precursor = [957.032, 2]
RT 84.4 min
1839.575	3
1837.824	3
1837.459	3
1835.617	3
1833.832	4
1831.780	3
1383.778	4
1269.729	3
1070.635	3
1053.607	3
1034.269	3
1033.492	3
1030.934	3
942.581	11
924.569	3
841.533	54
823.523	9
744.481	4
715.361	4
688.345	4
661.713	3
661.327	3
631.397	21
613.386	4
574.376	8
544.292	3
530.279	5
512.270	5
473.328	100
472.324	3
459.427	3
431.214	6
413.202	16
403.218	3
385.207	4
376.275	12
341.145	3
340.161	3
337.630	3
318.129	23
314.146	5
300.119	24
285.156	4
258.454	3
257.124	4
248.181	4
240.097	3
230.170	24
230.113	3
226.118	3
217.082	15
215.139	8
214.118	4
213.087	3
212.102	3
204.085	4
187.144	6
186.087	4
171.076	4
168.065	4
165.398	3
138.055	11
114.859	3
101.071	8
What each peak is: imm Q = 101.071 | internal NA = 186.087 | internal TL-CO = 187.144 | internal QT-H2O = 212.102 | internal VN = 214.118 | internal TL = 215.139 | b2 = 217.082 | internal QT = 230.113 | tag ion = 230.170 | internal QQ = 257.124 | internal VNA = 285.156 | b3-H2O = 300.119 | internal NAQ = 314.146 | b3 = 318.129 | y1 = 376.275 | a4 = 403.218 | b4-H2O = 413.202 | b4 = 431.214 | y2 = 473.328 | b5-H2O = 512.270 | b5 = 530.279 | y3 = 574.376 | y4-H2O = 613.386 | y4 = 631.397 | b7 = 715.361 | y5 = 744.481 | y6-H2O = 823.523 | y6 = 841.533 | y7-H2O = 924.569 | y7 = 942.581 | y8-NH3 = 1053.607 | y8 = 1070.635 | y10 = 1269.729 | y11 = 1383.778
Peptide matches:
#1 SETLVNAQQTPLGTPK(tmt), 99%
Modified residues: a TMT 6/10/11-plex tag on K16
Chemical formula: C80[13C]4H142N21[15N]O28
Calculated mass: 1912.0468 Da
Backbone bonds with an ion: 14 of 15
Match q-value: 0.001
Precursor neutral mass: 1912.049 Da
Order not fixed by the main ion series: S1-E2

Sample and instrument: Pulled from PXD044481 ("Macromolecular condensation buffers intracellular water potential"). Taxon: Mus musculus. Sample conditions: material: primary lung fibroblasts; tmt channels: control, hypoosmotic, hyperosmotic, low temperature, high temperature (duplicates) mixed in one run. The enzyme used for digestion was trypsin. Instrument = Q Exactive; fragmentation = HCD.